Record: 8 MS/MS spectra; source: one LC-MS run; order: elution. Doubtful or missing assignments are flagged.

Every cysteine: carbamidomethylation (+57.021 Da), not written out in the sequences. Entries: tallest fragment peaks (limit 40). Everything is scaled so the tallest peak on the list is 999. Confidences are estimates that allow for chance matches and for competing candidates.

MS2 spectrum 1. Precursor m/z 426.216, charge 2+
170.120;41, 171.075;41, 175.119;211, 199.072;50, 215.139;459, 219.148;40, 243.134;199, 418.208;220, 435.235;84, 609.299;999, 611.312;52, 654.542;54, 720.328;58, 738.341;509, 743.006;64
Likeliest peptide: IESSPYR, 70% or something unlisted, 30%
Fragment assignments:
175.12: y1 +R
435.24: y3 +PY
609.30: y5 +SS
738.34: y6 +E
243.13: b2 +IE
418.21: y3-17
720.33: y6-18
215.14: a2

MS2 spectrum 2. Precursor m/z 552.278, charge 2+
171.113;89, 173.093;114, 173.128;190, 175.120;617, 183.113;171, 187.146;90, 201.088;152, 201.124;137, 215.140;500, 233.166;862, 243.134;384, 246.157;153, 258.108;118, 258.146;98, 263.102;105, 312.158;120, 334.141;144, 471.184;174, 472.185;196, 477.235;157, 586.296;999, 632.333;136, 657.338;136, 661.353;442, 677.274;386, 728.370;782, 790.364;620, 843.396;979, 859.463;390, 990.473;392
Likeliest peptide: IFDAAPNEAR, 99%
Chemical formula: C48H74N14O16
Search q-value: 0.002
Protein match: Serine/threonine-protein phosphatase (THAPSDRAFT_26473, B8CFV6)
Fragment assignments:
175.12: y1 +R
246.16: y2 +A
586.30: y5 +PNE
657.34: y6 +A
728.37: y7 +A
843.40: y8 +D
990.47: y9 +F
233.17: a2
173.09: int(EA-28)
201.09: int(EA)
258.11: int(DAA)
263.10: int(FD)
334.14: int(FDA)

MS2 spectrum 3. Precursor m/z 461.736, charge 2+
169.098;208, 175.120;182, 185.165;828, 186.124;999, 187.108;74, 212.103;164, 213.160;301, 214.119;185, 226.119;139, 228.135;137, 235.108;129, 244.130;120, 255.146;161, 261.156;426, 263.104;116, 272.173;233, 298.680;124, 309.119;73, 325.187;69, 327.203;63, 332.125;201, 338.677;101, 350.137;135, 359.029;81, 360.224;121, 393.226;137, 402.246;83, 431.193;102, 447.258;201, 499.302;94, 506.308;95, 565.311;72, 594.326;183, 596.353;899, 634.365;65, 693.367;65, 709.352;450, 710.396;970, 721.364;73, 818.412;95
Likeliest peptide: NVDFSVNK, 95%
Chemical formula: C40H63N11O14
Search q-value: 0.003
Protein match: L domain-like protein (THAPSDRAFT_268761, B8C088)
Fragment assignments:
261.16: y2 +NK
360.22: y3 +V
447.26: y4 +S
594.33: y5 +F
709.35: y6 +D
214.12: b2 +NV
244.13: y2-17
186.12: a2
332.13: int(DFS-18)
350.14: int(DFS)

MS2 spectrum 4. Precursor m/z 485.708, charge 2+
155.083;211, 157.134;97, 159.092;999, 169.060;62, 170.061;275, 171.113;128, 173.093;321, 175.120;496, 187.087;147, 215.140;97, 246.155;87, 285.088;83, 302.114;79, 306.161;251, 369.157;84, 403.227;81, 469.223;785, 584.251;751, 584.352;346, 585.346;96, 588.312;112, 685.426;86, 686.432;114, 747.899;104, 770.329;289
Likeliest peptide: EAWDYMR, 95%
Chemical formula: C43H59N11O13S
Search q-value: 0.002
Fragment assignments:
175.12: y1 +R
306.16: y2 +M
469.22: y3 +Y
584.25: y4 +D
770.33: y5 +W
369.16: b3-18
173.09: a2
302.11: int(WD)
159.09: immonium W

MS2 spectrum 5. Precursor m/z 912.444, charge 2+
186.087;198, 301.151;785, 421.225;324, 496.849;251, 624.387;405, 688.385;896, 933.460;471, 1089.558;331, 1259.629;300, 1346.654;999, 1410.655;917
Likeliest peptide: SGVGISSM[Oxidation]GVMNPGLVM[Oxidation]R, 90%
Chemical formula: C74H130N22O25S3
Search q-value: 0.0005
Fragment assignments:
421.23: y3 +VM[Oxidation]R
688.39: y6 +PGL
933.46: y8 +MN
1089.56: y10 +GV
1410.66: y13 +SSM[Oxidation]
301.15: b4
624.39: y6-64
1259.63: y12-64
1346.65: y13-64

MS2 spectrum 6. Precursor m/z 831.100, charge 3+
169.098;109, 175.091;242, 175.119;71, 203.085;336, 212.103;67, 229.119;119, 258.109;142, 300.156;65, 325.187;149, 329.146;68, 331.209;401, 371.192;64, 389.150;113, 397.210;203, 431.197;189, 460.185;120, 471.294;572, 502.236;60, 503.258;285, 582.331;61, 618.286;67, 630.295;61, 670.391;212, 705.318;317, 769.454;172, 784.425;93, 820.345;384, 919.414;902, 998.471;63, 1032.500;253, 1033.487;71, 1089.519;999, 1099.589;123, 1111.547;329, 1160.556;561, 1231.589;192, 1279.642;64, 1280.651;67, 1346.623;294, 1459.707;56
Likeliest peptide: VLDTAVHM[Oxidation]DLPAIDSQVAQPNLK, 90%
Chemical formula: C108H179N29O36S
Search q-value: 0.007
Protein match: Uncharacterized protein (THAPSDRAFT_24346, B8LBZ8)
Fragment assignments:
471.29: y4
670.39: y6 +AQ
769.45: y7 +V
1099.59: y10 +DSQ
998.47: b9
1111.55: b10 +L
1279.64: b12 +PA
582.33: y5-17
1280.65: b12+i

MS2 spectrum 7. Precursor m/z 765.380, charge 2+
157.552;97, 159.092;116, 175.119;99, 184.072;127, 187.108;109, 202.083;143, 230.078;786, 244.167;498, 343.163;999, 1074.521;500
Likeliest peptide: NDLIDNDMIEIPK, 85% or something unlisted, 15%
Chemical formula: C65H108N16O24S
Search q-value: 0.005
Protein match: Uncharacterized protein (THAPSDRAFT_24862, B8CCH2)
Fragment assignments:
244.17: y2 +PK
1074.52: y9
230.08: b2 +ND
343.16: b3 +L
202.08: a2

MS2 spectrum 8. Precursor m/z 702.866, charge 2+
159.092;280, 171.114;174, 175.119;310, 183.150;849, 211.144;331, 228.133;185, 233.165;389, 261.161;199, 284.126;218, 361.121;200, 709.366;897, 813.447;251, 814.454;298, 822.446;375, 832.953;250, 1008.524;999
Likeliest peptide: DAPIWLLNGYSR, 90%
Chemical formula: C65H97N17O18
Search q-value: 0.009
Protein match: Uncharacterized protein (THAPSDRAFT_24738, B8CBW7)
Fragment assignments:
175.12: y1 +R
709.37: y6
822.45: y7 +L
1008.52: y8 +W
284.13: b3 +DAP
183.15: int(PI-28)
211.14: int(PI)
228.13: int(LN)
159.09: immonium W

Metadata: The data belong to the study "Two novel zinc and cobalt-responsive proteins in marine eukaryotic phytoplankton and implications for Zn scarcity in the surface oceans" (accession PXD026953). Log-phase biomass pooled from duplicate cultures; SDS/HEPES lysis, DTT/iodoacetamide, magnetic bead (SP3-like) cleanup, overnight trypsin digestion; reverse-phase LC-MS/MS on a Q Exactive, technical triplicate injections, spectral counting. Conditions of this sample: organism: Thalassiosira pseudonana; strain: CCMP1335; material: whole cells; treatment: cobalt added (no zinc); time: log phase; medium: EDTA-buffered trace metal seawater medium. Proteolysis was carried out with trypsin. Tandem mass spectra were obtained on Q Exactive.